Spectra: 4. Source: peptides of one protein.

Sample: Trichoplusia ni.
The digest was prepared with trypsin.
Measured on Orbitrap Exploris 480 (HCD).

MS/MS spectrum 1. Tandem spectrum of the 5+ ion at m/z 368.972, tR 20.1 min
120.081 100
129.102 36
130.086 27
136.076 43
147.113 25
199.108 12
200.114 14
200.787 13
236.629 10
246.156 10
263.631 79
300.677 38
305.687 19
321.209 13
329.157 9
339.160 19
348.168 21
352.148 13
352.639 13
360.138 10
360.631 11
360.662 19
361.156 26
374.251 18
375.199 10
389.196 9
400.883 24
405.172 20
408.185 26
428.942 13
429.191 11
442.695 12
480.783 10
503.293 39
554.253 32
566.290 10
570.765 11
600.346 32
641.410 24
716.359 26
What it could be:
- MREHFNC[+57.0215]EHPEARK | very high, 99%
Fragment ions: imm. F = 120.08, y4+ = 503.29, y5++ = 300.68, y1-H2O+ = 129.10, b4+ = 554.25, y5+ = 600.35, y1-NH3+ = 130.09, b6++ = 408.19, y1+ = 147.11, y3+ = 374.25, y5+++ = 200.79, y9++ = 570.77, a3+ = 389.20

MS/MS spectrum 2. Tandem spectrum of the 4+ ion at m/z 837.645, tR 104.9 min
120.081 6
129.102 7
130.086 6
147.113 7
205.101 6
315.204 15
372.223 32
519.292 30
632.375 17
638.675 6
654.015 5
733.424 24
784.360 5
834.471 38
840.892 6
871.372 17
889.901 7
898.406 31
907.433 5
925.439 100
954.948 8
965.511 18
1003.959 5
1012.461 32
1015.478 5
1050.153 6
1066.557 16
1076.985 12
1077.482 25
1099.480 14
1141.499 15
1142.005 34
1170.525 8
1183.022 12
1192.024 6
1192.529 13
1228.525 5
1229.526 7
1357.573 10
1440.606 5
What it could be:
- EYFTRLDPRDC[+57.0215]NLDLDEETMTTIFGPAK | very high, 99%
Fragment ions: b7+ = 925.44, y8+ = 834.47, b18++ isotope = 1142.01, y4+ = 372.22, b16++ = 1012.46, b14++ = 898.41, y5+ = 519.29, b17++ isotope = 1077.48, y7+ = 733.42, y9+ = 965.51, y6+ = 632.38, y10+ = 1066.56, y3+ = 315.20, b18++ = 1141.50, b19++ isotope = 1192.53, b17++ = 1076.99, b19-H2O++ = 1183.02, b15++ = 954.95, y1+ = 147.11, y1-H2O+ = 129.10, b14-NH3++ = 889.90, b13++ = 840.89, imm. F = 120.08, b19++ = 1192.02, y1-NH3+ = 130.09, b7-H2O+ = 907.43

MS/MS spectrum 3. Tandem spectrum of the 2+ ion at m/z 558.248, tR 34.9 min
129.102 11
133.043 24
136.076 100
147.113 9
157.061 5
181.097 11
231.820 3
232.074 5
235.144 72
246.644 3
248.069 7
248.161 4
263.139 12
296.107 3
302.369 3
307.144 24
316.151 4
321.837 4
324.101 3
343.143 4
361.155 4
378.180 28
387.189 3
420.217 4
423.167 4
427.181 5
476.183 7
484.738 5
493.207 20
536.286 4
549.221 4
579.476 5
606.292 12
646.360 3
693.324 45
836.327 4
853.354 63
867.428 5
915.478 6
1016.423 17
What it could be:
- VYC[+57.0215]SLDAC[+57.0215]K | very high, 99%
Fragment ions: imm. Y = 136.08, a2+ = 235.14, y7+ = 853.35, y6+ = 693.32, y3+ = 378.18, imm. C(cam) = 133.04, y2+ = 307.14, y4+ = 493.21, y8+ = 1016.42, b2+ = 263.14, y5+ = 606.29, y1-H2O+ = 129.10, y1+ = 147.11, y4-NH3+ = 476.18, int(C[+57.0215]S) = 248.07, y7++ = 427.18, int(AC[+57.0215]) = 232.07, b3+ = 423.17, y3-NH3+ = 361.16, int(SLD) = 316.15, y7-NH3+ = 836.33, int(YC[+57.0215]) = 324.10, int(SLDA) = 387.19, int(YC[+57.0215]-CO) = 296.11

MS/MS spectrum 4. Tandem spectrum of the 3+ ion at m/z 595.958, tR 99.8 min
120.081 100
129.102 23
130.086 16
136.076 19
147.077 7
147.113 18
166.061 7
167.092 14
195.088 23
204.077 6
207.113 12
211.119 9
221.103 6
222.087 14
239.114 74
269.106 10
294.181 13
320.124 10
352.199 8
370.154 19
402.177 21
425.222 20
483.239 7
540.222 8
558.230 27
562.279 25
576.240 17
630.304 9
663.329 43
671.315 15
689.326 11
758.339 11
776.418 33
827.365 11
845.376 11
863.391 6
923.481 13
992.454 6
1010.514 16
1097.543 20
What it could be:
- THYSSLSSFLTHMFK | very high, 99%
Fragment ions: imm. F = 120.08, b2+ = 239.11, y5+ = 663.33, y6+ = 776.42, b5-H2O+ = 558.23, y4+ = 562.28, y1-H2O+ = 129.10, b3+ = 402.18, y3+ = 425.22, y9+ = 1097.54, int(THM) = 370.15, imm. Y = 136.08, y1+ = 147.11, b5+ = 576.24, y8+ = 1010.51, y1-NH3+ = 130.09, b6-H2O+ = 671.32, y2+ = 294.18, y7+ = 923.48, b8-H2O+ = 845.38, b6+ = 689.33, int(HM) = 269.11, a2+ = 211.12, int(LTH) = 352.20, int(LTHM) = 483.24, b9-H2O+ = 992.45, b8+ = 863.39, b2-H2O+ = 221.10

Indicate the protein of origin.
Zinc finger protein Xfin-like (LOC113502147, A0A7E5WG01).